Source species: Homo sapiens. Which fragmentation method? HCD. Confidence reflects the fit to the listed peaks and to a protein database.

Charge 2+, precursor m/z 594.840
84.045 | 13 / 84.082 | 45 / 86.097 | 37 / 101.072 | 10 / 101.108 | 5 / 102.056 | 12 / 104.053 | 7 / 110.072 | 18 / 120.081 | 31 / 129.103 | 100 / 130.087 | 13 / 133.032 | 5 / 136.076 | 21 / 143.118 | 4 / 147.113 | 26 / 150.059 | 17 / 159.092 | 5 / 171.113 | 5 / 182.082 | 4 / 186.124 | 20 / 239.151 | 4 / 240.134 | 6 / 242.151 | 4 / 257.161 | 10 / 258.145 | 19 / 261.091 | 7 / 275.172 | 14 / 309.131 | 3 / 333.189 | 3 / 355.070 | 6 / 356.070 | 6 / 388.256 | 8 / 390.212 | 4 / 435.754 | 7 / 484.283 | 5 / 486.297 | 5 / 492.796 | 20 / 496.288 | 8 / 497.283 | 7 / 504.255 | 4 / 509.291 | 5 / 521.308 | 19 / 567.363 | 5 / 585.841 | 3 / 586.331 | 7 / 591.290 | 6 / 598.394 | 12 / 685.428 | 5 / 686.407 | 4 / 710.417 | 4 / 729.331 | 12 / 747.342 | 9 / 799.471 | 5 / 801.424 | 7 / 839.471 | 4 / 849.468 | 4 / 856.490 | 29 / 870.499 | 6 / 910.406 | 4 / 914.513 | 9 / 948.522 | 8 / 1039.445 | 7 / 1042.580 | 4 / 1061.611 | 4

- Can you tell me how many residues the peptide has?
  Residue count: 11.

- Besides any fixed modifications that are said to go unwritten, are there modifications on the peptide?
  None.

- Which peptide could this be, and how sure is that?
  FGKGNSPLLQK - 0.99

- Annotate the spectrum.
  84.045 [immonium Q-NH3]; 84.082 [immonium K-NH3]; 86.097 [immonium L/I]; 101.072 [immonium Q]; 101.108 [immonium K]; 120.081 [immonium F]; 129.103 [y1-H2O+]; 130.087 [y1-NH3+]; 147.113 [y1+]; 186.124 [GK internal]; 242.151 [LQ internal]; 257.161 [y2-H2O+]; 258.145 [y2-NH3+]; 275.172 [y2+]; 333.189 [b3+]; 388.256 [y3+]; 390.212 [b4+]; 484.283 [y9-NH3++]; 492.796 [y9++]; 504.255 [b5+]; 521.308 [y10++]; 585.841 [prec-H2O++]; 586.331 [prec-NH3++]; 591.290 [b6+]; 598.394 [y5+]; 685.428 [y6+]; 799.471 [y7+]; 801.424 [b8+]; 839.471 [y8-NH3+]; 856.490 [y8+]; 914.513 [b9+]; 1042.580 [b10+]

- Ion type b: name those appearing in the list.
  b3, b4, b5, b6, b8, b9 and b10.

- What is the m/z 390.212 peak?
  m/z 390.212 is due to b4+, that is, the first 4 residues (FGKG), charge 1+.

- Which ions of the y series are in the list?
  y1, y2, y3, y5, y6, y7, y8, y9 and y10.